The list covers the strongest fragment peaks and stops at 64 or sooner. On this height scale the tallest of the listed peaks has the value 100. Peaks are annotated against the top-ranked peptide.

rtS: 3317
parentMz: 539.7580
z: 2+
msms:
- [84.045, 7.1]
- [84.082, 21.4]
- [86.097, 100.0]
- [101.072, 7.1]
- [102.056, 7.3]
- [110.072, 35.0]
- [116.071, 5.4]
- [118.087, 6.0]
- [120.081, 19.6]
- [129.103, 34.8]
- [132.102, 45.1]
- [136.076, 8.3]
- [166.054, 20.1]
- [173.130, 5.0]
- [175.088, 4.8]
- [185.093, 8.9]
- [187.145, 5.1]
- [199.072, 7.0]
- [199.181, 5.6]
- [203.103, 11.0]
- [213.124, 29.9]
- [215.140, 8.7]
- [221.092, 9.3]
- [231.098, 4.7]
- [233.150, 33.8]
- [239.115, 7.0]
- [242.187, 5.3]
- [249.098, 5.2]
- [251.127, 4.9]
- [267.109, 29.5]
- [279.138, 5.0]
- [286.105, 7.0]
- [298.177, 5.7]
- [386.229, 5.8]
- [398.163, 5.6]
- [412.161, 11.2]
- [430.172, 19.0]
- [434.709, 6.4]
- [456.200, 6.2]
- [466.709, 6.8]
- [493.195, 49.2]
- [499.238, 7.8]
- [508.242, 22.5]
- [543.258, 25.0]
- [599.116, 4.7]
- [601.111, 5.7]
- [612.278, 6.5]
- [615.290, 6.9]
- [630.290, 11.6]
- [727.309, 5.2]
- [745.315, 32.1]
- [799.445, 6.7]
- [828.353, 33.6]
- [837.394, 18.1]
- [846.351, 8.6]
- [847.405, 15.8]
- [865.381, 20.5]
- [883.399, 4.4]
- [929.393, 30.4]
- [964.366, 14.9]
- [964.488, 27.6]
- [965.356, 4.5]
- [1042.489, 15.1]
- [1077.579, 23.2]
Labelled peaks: 132.102 -> y1 +L, 233.150 -> y2 +T, 267.109 -> b2 +HE, 430.172 -> b3 +Y, 543.258 -> b4 +L, 630.290 -> b5 +S, 745.315 -> b6 +D, 215.140 -> y2-18, 249.098 -> b2-18, 412.161 -> b3-18, 612.278 -> b5-18, 727.309 -> b6-18, 828.353 -> b7-18, 929.393 -> b8-18, 239.115 -> a2, 185.093 -> int(TT-18), 203.103 -> int(TT), 84.045 -> immonium E-18, 86.097 -> immonium L/I, 102.056 -> immonium E, 110.072 -> immonium H, 136.076 -> immonium Y
Possible sequences:
- HEYLSDTTL: very strong
Modified residues: none; Molecular formula: C47H71N11O18; Mass error: +3.3 ppm; Explained intensity: 49%; Backbone bonds with an ion: 7 of 8; From protein: Actin filament-associated protein 1-like 1 (AFAP1L1, Q8TED9); Species: Homo sapiens; Precursor neutral mass: 1077.501 Da; Order not shown by the fragments: H1-E2

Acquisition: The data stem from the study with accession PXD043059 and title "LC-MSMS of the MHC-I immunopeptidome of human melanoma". The sample analysed here came from Homo sapiens. Experimental condition: extract: MHC class I immunoprecipitated peptides. Sample preparation did not include digestion with a protease. The instrument was orbitrap.